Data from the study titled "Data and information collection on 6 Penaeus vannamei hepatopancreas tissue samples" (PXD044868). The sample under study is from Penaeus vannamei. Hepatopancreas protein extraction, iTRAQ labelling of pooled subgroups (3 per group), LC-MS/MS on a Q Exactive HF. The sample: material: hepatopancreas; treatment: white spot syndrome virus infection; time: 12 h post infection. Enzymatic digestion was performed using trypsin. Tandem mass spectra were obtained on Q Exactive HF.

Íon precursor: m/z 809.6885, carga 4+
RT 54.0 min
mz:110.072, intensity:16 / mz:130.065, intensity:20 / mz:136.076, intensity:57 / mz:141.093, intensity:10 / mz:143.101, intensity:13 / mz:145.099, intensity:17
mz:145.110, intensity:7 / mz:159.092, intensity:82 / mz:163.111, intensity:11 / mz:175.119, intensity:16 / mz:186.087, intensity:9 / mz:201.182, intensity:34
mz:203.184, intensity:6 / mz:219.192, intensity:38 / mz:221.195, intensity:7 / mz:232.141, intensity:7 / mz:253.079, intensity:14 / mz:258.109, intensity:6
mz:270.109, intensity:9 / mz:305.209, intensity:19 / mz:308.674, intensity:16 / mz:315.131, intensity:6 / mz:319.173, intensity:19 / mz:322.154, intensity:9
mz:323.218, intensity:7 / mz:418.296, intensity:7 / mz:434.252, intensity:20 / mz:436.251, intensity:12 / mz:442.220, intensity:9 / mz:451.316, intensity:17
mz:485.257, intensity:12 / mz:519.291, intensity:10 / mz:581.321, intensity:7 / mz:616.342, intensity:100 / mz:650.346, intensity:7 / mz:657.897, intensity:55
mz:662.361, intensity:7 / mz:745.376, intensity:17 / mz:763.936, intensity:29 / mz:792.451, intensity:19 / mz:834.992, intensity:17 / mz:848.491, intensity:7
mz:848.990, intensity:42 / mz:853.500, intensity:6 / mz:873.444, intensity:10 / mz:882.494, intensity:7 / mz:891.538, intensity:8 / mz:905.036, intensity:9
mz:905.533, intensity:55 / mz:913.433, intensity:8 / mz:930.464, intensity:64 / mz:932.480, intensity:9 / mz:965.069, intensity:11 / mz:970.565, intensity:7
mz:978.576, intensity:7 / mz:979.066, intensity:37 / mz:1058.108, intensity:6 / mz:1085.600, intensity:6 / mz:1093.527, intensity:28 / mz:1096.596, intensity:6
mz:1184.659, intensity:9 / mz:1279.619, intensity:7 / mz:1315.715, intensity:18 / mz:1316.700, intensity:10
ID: (itraq8)-EFSTIK(itraq8)PDGLLFWYGQEPTVSGR [confident]
PTMs: an iTRAQ 8-plex tag on the N-terminus and an iTRAQ 8-plex tag on K6
Molecular formula: C136[13C]14H227N35[15N]2O42
Explained intensity: 61%
Observed mass: 3234.725 Da
Peak annotations: {"immonium Y": 136.08, "immonium W": 159.09, "y1": 175.12, "internal-GQ": 186.09, "y2": 232.14, "internal-QE": 258.11, "internal-PDG": 270.11, "y6++": 308.67, "internal-GQE": 315.13, "y3": 319.17, "b1": 434.25, "y5": 519.29, "b2": 581.32, "y6": 616.34, "b3-H2O": 650.35, "b6++": 657.90, "b8++": 763.94, "b9++": 792.45, "b10++": 848.99, "y8": 873.44, "b5": 882.49, "b11++": 905.53, "y9-NH3": 913.43, "y9": 930.46, "b12++": 979.07, "y10": 1093.53}